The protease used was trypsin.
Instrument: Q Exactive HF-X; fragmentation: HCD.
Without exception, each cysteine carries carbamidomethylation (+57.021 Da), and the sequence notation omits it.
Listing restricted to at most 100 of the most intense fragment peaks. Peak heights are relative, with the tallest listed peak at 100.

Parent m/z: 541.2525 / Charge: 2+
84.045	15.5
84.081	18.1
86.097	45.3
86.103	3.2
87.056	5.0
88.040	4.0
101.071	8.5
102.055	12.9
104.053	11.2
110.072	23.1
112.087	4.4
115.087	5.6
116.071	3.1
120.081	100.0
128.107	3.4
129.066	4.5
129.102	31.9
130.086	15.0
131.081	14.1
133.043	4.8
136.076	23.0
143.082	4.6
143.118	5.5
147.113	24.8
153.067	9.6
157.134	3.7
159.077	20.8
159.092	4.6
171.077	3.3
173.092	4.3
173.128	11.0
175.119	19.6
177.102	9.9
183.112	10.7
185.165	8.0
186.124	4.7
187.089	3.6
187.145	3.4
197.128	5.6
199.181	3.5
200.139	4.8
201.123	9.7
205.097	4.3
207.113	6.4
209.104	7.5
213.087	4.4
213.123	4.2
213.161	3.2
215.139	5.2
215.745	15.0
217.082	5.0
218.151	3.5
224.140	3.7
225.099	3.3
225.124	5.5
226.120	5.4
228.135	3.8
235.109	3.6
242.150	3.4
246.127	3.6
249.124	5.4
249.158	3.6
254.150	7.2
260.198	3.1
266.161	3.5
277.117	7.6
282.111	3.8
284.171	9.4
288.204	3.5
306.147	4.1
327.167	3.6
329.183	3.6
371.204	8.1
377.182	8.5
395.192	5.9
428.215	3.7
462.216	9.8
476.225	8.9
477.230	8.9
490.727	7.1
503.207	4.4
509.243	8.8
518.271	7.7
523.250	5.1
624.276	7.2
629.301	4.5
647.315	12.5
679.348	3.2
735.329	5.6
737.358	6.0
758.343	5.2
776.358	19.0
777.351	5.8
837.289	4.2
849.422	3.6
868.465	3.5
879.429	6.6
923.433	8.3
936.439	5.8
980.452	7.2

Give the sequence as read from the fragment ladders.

Precursor m/z 541.2525, charge 2+, neutral mass 1080.490 Da.

y ladder, read from the C-terminal end, beginning with water plus a proton (19.018):
y1 147.113: +128.095 = K
y2 284.171: +137.058 = H
y3 371.204: +87.033 = S
y4 518.271: +147.067 = F
y5 647.315: +129.044 = E
y6 776.358: +129.043 = E
y7 923.433: +147.075 = F
y8 980.452: +57.019 = G
Delta mass, final y ion to intact peptide (MH+): 101.05 = T

b series from the N-terminal end, starting value H+ (1.007):
b2 159.077: +158.070 = a gap that could be A + S, or G + T
b3 306.147: +147.070 = F

Sequence matched: TGFEEFSHK (theoretical mass 1080.488 Da).

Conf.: high
Peaks accounted for:
- y1+, 147.113
- y2+, 284.171
- y3+, 371.204
- y4+, 518.271
- y5+, 647.315
- y6+, 776.358
- y7+, 923.433
- y7++, 462.216
- y8+, 980.452
- y8++, 490.727
- b2+, 159.077
- b3+, 306.147
- y1-H2O+, 129.102
- y1-NH3+, 130.086
- y2-H2O+, 266.161
- y5-H2O+, 629.301
- y6-H2O+, 758.343
- a2+, 131.081
- imm(E-H2O), 84.045
- imm(K-NH3), 84.081
- imm(E), 102.055
- imm(H), 110.072
- imm(F), 120.081